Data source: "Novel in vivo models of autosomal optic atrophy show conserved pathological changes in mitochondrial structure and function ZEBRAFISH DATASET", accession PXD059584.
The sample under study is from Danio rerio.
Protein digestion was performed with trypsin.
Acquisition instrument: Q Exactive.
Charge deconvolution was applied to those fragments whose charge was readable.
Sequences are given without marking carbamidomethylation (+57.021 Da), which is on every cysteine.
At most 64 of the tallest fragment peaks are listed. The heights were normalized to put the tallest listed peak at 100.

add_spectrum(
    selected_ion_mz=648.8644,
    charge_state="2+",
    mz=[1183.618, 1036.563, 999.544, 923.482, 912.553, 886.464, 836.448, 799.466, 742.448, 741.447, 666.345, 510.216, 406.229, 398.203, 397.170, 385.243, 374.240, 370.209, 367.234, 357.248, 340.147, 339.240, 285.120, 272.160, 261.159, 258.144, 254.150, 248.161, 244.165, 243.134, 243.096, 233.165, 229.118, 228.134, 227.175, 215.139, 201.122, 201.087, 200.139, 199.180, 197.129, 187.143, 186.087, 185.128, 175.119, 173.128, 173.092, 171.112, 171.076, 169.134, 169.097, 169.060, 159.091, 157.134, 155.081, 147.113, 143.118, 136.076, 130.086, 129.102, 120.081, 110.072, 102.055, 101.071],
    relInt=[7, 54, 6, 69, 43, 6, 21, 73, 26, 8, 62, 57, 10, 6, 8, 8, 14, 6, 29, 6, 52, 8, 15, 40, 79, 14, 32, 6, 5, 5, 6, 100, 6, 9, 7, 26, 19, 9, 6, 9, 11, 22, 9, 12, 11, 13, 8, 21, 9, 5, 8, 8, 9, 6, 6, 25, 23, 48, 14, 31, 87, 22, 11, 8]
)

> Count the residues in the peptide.
A total of 12 residues.

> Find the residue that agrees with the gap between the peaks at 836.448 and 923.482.
The two peaks differ by 87.034; this matches serine (S), residue mass 87.032.

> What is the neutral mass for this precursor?
The neutral mass is 1295.714 Da, from (m/z − 1.00728) × 2.

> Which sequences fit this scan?
IFISGLPYSATK
Estimated probability: 99%

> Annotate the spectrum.
m/z 120.081: immonium F
m/z 129.102: y1-H2O
m/z 130.086: y1-NH3
m/z 136.076: immonium Y
m/z 143.118: GL-CO internal
m/z 147.113: y1
m/z 155.081: AT-H2O internal
m/z 171.112: GL internal
m/z 173.092: AT internal
m/z 173.128: IS-CO internal
m/z 201.122: IS internal
m/z 233.165: a2
m/z 248.161: y2
m/z 258.144: ISG internal
m/z 261.159: b2
m/z 374.240: b3
m/z 406.229: y4
m/z 666.345: y6
m/z 836.448: y8
m/z 923.482: y9
m/z 1036.563: y10

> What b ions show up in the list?
b2 and b3.

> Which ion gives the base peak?
The peak at m/z 233.165 belongs to a2, i.e. the first 2 residues (IF), charge 1+, minus CO.

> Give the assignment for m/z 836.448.
Ion y8 is the peak at m/z 836.448: the last 8 residues (GLPYSATK), charge 1+.